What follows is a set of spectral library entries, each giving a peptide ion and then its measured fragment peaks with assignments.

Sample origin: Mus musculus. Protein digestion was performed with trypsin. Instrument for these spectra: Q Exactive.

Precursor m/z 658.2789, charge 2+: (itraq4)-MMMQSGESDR
101.071 [3] [Imm-Q],
102.055 [3] [Imm-E],
104.053 [3] [Imm-M],
110.071 [14],
112.087 [6] [Imm-R-NH3],
136.076 [3],
145.109 [48] [whole tag],
158.092 [15] [y1-NH3],
163.118 [15],
163.124 [3],
175.119 [90] [y1],
187.071 [5] [internal GE],
187.090 [4],
203.066 [4] [internal SD],
235.094 [6] [internal MM-CO],
248.154 [21] [a1],
255.108 [3],
256.093 [4] [internal SGE-H2O],
260.105 [8] [internal MQ],
263.088 [9] [internal MM],
273.119 [10] [y2-NH3],
274.103 [5] [internal SGE],
276.150 [36] [b1],
290.146 [6] [y2],
291.215 [10],
342.141 [4],
347.138 [3] [internal MQS],
360.151 [8] [y3-NH3],
368.158 [4],
377.178 [26] [y3],
379.196 [5] [a2],
385.135 [3],
391.146 [3] [internal MMQ],
407.190 [28] [b2],
476.162 [3],
506.221 [4] [y4],
510.234 [11] [a3],
538.231 [19] [b3],
546.214 [4] [y5-NH3],
555.257 [6],
563.241 [15] [y5],
633.250 [5] [y6-NH3],
638.294 [4] [a4],
649.770 [4] [parent-NH3++],
650.273 [34] [y6],
666.290 [13] [b4],
716.430 [4],
735.312 [3] [b5-H2O],
760.322 [6] [y7-H2O],
761.307 [17] [y7-NH3],
778.333 [22] [y7],
792.330 [3] [b6-H2O],
810.343 [3] [b6],
853.485 [3],
874.334 [3],
892.346 [3] [y8-NH3],
909.373 [40] [y8],
1022.402 [4] [y9-H2O],
1023.390 [6] [y9-NH3],
1040.414 [61] [y9],
1141.439 [4] [b9],
1153.439 [7],
1154.435 [7],
1171.452 [100]
Chance of being right: 99%

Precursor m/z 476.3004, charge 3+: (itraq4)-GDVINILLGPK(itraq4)
101.071 [4],
110.071 [17],
120.081 [21],
130.065 [6],
136.076 [10],
145.108 [24] [whole tag],
145.114 [3],
158.092 [4],
159.092 [9],
170.060 [4],
175.119 [17],
183.149 [4],
194.638 [8] [y2++],
199.181 [5],
200.140 [3],
201.123 [3],
216.146 [3],
228.182 [10],
230.198 [3],
232.140 [4],
246.156 [12],
246.193 [4],
258.193 [5],
291.215 [100] [y1],
292.177 [4],
303.170 [3],
317.157 [14] [b2],
319.203 [4],
329.230 [3],
332.190 [3],
341.212 [3],
345.224 [8],
355.209 [4],
361.183 [12],
362.252 [13],
363.215 [5],
371.278 [3],
388.232 [6] [a3],
388.268 [31] [y2],
404.189 [6],
404.299 [4],
405.193 [27],
405.258 [14],
416.226 [36] [b3],
419.273 [4],
419.732 [3],
427.278 [3] [y3-H2O],
430.289 [3],
441.258 [7],
445.289 [42] [y3],
448.303 [4],
458.284 [14],
459.269 [21],
501.314 [6] [a4],
529.310 [22] [b4],
558.374 [24] [y4],
572.353 [5],
615.358 [5] [a5],
641.350 [5],
643.353 [82] [b5],
671.459 [4] [y5],
728.440 [4] [a6],
756.437 [26] [b6],
869.522 [3] [b7]
Chance of being right: 99%

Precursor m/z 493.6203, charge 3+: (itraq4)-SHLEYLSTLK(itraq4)
102.055 [5] [Imm-E],
110.071 [11] [Imm-H],
120.081 [5],
136.076 [67] [Imm-Y],
145.108 [21] [whole tag],
175.119 [15],
187.144 [6],
210.041 [4],
213.087 [4],
228.182 [4],
232.141 [5] [b1],
241.646 [9] [b3++],
249.159 [8],
251.150 [4] [internal HL],
258.192 [4],
276.169 [4],
284.160 [4],
291.215 [100] [y1],
292.169 [11],
301.200 [4],
306.167 [46] [b4++],
317.158 [35],
341.206 [5] [a2],
351.189 [9] [b2-H2O],
364.695 [6],
369.200 [47] [b2],
373.196 [4],
373.701 [9],
374.157 [20],
380.192 [4] [internal HLE],
387.698 [18] [b5++],
388.231 [6],
404.299 [49] [y2],
416.226 [41],
438.284 [8],
453.199 [4],
454.281 [15],
471.210 [37],
482.285 [24] [b3],
487.299 [4],
505.347 [23] [y3],
515.295 [16],
541.309 [7],
549.315 [5],
551.332 [7],
556.358 [11],
574.366 [5] [y4-H2O],
583.333 [6] [a4],
592.379 [59] [y4],
601.307 [11],
610.327 [4],
611.327 [76] [b4],
616.342 [7],
655.398 [6],
679.428 [5],
705.463 [9] [y5],
729.426 [15],
746.396 [7] [a5],
774.391 [21] [b5],
813.389 [4],
841.347 [4],
841.476 [12],
842.504 [25],
844.529 [4]
Chance of being right: 99%